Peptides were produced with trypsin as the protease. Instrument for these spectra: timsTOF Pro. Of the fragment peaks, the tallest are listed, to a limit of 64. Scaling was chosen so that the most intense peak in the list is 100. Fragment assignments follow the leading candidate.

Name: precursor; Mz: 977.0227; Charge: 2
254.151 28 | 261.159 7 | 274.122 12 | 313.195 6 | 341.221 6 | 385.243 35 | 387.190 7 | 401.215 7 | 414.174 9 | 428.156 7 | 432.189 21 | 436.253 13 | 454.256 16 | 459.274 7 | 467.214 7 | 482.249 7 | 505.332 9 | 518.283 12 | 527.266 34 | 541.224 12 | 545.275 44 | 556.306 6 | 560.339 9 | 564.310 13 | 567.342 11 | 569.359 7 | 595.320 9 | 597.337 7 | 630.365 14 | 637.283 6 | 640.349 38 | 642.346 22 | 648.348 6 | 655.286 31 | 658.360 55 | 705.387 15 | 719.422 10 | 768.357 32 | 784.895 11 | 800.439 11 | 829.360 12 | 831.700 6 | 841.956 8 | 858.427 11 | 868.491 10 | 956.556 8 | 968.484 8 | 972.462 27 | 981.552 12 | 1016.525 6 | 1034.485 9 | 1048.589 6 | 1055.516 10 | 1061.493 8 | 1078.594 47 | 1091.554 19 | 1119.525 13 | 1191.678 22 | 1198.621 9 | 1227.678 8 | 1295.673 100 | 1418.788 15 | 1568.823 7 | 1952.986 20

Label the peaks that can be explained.
261.159,y2 +NK
564.310,y5 +GFV
858.427,y7 +MY
972.462,y8 +N
1198.621,y10 +II
1295.673,y11 +P
648.348,y11 2+
1568.823,y13 +C(cam)I
784.895,y13 2+
385.243,b4
545.275,b5 +C(cam)
658.360,b6 +I
868.491,b8 +PI
254.151,b3-H2O
527.266,b5-H2O
640.349,b6-H2O
1078.594,b10-NH3
630.365,a6
274.122,IC(cam) internal
341.221,IIN internal

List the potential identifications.
GTIIC(cam)IPIINMYGFVNK
Confidence: almost certain